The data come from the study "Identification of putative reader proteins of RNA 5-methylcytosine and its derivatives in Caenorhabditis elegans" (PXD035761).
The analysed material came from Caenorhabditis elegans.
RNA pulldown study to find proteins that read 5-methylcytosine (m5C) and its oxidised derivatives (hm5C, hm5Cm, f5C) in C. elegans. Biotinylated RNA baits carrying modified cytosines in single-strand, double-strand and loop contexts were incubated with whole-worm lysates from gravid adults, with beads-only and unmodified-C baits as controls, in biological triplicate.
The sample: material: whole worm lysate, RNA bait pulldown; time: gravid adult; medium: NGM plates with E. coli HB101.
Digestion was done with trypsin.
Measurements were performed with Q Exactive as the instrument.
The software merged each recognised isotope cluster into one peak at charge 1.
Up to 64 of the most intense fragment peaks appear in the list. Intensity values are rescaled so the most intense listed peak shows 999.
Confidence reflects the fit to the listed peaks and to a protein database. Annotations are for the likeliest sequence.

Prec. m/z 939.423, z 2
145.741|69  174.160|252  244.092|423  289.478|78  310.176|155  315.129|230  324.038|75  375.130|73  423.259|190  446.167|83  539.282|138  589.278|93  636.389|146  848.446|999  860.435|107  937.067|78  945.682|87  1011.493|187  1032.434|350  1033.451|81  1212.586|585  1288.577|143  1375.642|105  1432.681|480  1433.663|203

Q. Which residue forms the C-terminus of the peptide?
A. Lysine, written K.

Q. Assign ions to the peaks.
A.
b3 244.092
y2 310.176
b4 315.129
int. N[+0.9840]AMG 375.130
y3 423.259
b5 446.167
int. PDNVI 539.282
y7 848.446
y10 1212.586
y11 1375.642
y12 1432.681

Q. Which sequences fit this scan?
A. GAN[+0.9840]AMGYSNYPDNVIYK 0.95

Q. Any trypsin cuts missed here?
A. None present.

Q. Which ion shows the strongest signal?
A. m/z 848.446 is y7: the last 7 residues (PDNVIYK), charge 1+.